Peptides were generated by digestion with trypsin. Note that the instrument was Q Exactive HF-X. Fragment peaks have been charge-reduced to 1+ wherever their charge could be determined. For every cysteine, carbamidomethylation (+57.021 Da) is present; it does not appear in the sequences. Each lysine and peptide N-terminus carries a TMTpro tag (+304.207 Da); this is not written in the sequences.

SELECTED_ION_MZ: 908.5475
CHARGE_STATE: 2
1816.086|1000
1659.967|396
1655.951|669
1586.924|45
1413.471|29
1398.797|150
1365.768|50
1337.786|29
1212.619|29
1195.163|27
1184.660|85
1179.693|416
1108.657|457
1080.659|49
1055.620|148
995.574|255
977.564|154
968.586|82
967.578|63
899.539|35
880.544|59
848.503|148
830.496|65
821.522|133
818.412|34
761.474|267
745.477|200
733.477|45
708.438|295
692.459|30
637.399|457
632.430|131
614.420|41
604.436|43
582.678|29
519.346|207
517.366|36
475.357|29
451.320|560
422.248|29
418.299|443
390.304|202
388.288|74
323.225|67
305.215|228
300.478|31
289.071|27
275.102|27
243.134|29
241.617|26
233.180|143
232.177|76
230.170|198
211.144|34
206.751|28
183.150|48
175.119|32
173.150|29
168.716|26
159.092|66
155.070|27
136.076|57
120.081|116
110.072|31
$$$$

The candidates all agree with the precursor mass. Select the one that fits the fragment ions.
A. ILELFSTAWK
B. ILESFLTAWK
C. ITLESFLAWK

Answer: C
b and y ions matched: 8 for A, 8 for B and 17 for C.

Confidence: 99%
Annotated peaks: y1 = 451.320, y2 = 637.399, y3 = 708.438, y4 = 821.522, y5 = 968.586, y6 = 1055.620, y7 = 1184.660, y9 = 1398.797, b1 = 418.299, b2 = 519.346, b3 = 632.430, b4 = 761.474, b5 = 848.503, b6 = 995.574, b7 = 1108.657, b8 = 1179.693, b9 = 1365.768, b3-H2O = 614.420, b5-H2O = 830.496, b6-H2O = 977.564, a1 = 390.304, a3 = 604.436, a4 = 733.477, a6 = 967.578, a7 = 1080.659, a9 = 1337.786, parent-H2O++ = 899.539, parent = 1816.086, LE internal = 243.134, immonium F = 120.081, immonium W = 159.092, whole tag = 305.215